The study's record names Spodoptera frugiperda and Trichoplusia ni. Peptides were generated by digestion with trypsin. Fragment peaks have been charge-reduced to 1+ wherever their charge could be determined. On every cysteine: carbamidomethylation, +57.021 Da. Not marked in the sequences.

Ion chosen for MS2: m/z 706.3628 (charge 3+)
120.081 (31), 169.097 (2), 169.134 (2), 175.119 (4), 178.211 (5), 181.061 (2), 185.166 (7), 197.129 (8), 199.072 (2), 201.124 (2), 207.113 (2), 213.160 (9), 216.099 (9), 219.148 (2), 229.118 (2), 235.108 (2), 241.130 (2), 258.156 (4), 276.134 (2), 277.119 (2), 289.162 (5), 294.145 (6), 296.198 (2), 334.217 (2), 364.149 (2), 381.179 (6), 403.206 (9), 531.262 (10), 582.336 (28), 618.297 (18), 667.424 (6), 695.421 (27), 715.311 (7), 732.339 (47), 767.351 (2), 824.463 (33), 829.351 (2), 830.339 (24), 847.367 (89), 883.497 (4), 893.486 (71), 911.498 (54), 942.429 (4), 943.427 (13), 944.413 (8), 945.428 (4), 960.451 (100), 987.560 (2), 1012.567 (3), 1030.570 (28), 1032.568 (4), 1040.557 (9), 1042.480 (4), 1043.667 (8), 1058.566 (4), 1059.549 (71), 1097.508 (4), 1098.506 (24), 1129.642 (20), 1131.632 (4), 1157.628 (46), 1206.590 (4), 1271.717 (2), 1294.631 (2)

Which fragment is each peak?
* 175.119 = y1+ +R
* 289.162 = y2+ +N
* 403.206 = y3+ +N
* 531.262 = y4+ +Q
* 618.297 = y5+ +S
* 732.339 = y6+ +N
* 847.367 = y7+ +D
* 960.451 = y8+ +L
* 1206.590 = y10+ +FV
* 258.156 = b2+ +TR
* 582.336 = b6+
* 695.421 = b7+ +I
* 824.463 = b8+ +E
* 911.498 = b9+ +S
* 1058.566 = b10+ +F
* 1157.628 = b11+ +V
* 715.311 = y6-NH3+
* 829.351 = y7-H2O+
* 830.339 = y7-NH3+
* 943.427 = y8-NH3+
* 241.130 = b2-NH3+
* 893.486 = b9-H2O+
* 1040.557 = b10-H2O+
* 667.424 = a7+
* 883.497 = a9+
* 1030.570 = a10+
* 1129.642 = a11+
* 169.134 = internal-PV-CO
* 185.166 = internal-VL-CO
* 197.129 = internal-PV
* 201.124 = internal-LD-CO
* 207.113 = internal-SF-CO
* 213.160 = internal-VL
* 216.099 = internal-SQ
* 229.118 = internal-LD
* 235.108 = internal-SF
* 364.149 = internal-ESF
* 120.081 = imm(F)

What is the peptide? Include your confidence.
{"TRPVGAIESFVLDNSQNNR": "near certain, 99%"}

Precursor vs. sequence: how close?
Since the calculated m/z is 706.3627, the error works out to +0.2 ppm.

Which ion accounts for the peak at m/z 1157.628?
m/z 1157.628 is labelled b11+, which refers to the first 11 residues (TRPVGAIESFV), charge 1+.

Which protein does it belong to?
LIM domain-containing protein jub (LOC118273735, A0A9R0DB49, Spodoptera frugiperda), residues 48 to 66 (shared; other genes: 2).

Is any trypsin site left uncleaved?
No.